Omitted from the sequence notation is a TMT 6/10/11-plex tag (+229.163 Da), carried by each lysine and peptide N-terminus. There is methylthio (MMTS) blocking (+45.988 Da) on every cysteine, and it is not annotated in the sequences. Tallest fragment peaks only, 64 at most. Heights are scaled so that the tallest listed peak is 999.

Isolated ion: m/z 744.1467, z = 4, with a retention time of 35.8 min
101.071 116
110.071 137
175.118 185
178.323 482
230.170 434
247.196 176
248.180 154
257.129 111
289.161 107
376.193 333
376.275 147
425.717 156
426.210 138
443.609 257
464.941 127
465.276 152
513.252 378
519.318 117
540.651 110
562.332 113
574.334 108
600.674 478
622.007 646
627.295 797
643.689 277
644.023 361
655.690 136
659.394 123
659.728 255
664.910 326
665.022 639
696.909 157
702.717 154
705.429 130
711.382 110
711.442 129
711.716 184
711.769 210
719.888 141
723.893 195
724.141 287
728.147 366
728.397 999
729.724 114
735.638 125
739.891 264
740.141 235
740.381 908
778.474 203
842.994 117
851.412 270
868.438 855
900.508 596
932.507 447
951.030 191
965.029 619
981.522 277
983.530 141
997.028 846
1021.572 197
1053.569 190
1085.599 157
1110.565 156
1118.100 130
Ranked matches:
- KKMEGDLNEMEIQLNHSNR - 90%
Elemental formula: C117[13C]12H216N33[15N]3O39S2 | Monoisotopic mass: 2972.5780 Da | Backbone bonds with an ion: 9 of 18 | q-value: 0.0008 | Observed mass: 2972.558 Da | Order not shown by the fragments: K1-M10
Labelled peaks:
740.38: y6
868.44: y7
997.03: b11^2+
627.30: y5
622.01: b10^3+
665.02: b11^3+
932.51: b10^2+
230.17: whole tag
513.25: y4
376.19: y3
981.52: y8
851.41: y7-NH3
739.89: p-NH3^4+
740.14: p-NH3^4+ M+1
1053.57: b12^2+
175.12: y1
425.72: y7-H2O^2+
1110.57: y9
702.72: b12^3+
426.21: y7-NH3^2+
110.07: immonium H
101.07: immonium Q
257.13: y4^2+
289.16: y2

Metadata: The biological material was derived from Mus musculus. Recorded for this sample: strain: C57BL/6J; material: quadriceps muscle; extract: TiO2 phosphopeptide enrichment (acetyl-lysine flow-through); sex: female; mixed groups: young, aged, aged + Corylin, pooled reference. The proteins were cleaved with trypsin. Spectrometer: Orbitrap Fusion Lumos.